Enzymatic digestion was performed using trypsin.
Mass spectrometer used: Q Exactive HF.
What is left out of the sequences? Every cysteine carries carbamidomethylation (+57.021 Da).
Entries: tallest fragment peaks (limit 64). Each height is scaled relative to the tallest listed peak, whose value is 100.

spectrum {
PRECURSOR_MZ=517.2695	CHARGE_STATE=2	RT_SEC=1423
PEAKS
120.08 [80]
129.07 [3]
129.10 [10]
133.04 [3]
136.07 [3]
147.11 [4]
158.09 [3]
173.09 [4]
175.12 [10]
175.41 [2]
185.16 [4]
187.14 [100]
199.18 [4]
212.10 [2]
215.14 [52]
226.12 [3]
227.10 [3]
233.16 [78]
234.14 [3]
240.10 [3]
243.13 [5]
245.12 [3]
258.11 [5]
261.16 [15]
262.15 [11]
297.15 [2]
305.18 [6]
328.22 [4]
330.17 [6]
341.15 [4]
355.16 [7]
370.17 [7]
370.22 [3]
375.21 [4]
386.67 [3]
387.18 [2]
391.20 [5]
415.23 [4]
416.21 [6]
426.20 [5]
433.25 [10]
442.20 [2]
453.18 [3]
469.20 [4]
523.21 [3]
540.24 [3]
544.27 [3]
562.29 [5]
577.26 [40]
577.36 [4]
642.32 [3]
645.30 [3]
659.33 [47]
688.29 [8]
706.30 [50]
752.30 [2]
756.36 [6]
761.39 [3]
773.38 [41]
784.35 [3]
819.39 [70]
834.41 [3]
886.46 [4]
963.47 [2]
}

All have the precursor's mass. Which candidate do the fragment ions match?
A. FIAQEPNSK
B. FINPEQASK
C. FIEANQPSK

B. The b and y ions that match come to 5 for A, 11 for B and 5 for C.

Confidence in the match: 99%
Fragment assignments:
| m/z | ion |
|---|---|
| 120.08 | imm(F) |
| 233.16 | a2 |
| 659.33 | y6 |
| 773.38 | y7 |
| 261.16 | b2 |
| 433.25 | y4 |
| 129.10 | y1-H2O |
| 355.16 | internal PEQ |
| 330.17 | y6 2+ |
| 756.36 | y7-NH3 |
| 305.18 | y3 |
| 416.21 | y4-NH3 |
| 562.29 | y5 |
| 258.11 | internal EQ |
| 426.20 | internal PEQA |
| 469.20 | internal NPEQ |
| 886.46 | y8 |
| 147.11 | y1 |
| 415.23 | y4-H2O |
| 341.15 | internal NPE |
| 375.21 | b3 |
| 544.27 | y5-H2O |
| 227.10 | internal PE |
| 234.14 | y2 |
| 240.10 | internal EQ-H2O |
| 642.32 | y6-NH3 |
| 212.10 | internal NP |
Apparently also in the isolation window: TLLEGEESR (2+, m/z 517.26): y1 175.12, b2 215.14, y2 262.15, b3 328.22, y3 391.20, y5 577.26, y6 706.30, y7 819.39